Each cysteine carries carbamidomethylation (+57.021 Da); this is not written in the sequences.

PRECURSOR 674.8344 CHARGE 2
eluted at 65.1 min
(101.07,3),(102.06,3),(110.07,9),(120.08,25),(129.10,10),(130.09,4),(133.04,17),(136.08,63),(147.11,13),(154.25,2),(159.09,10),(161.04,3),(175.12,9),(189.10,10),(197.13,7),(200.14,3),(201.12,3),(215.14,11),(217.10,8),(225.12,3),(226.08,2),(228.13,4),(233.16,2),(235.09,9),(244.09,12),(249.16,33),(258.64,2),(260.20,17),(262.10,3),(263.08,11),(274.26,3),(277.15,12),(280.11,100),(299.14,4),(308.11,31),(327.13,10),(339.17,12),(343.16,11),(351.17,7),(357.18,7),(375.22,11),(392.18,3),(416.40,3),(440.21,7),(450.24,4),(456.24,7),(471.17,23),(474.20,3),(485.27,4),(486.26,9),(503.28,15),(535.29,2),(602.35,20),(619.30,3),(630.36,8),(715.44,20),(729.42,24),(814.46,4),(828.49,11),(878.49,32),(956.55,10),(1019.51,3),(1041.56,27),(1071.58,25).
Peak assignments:
280.11,a2
136.08,imm. Y
249.16,int. YL-CO
308.11,b2
1041.56,y8
120.08,imm. F
471.17,b3
715.44,y6
602.35,y5
260.20,y2
133.04,a1
503.28,y4
147.11,y1
244.09,int. QD
277.15,int. YL
343.16,int. VQD
375.22,y3
129.10,y1-H2O
327.13,int. YY
486.26,y4-NH3
456.24,int. LVQD
357.18,int. QDL
485.27,y4-H2O
130.09,y1-NH3
299.14,int. YY-CO
228.13,int. VQ
101.07,imm. Q
474.20,int. FYY
200.14,int. VQ-CO
Best candidate: CFYYLVQDLK
Reliability: secure
Other candidates: nothing close
PTMs: only the fixed ones | Calculated monoisotopic mass: 1347.6533 Da | Mass error: +0.7 ppm | Share of listed intensity explained: 66% | Organism: Drosophila melanogaster | Order not shown by the fragments: C1-F2

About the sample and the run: Sample source (organism): Drosophila melanogaster. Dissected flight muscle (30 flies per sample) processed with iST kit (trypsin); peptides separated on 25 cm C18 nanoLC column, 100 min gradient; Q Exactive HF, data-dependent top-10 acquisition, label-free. Sample details: material: flight muscle. The digesting enzyme was trypsin. Spectra were recorded on Q Exactive HF using HCD fragmentation.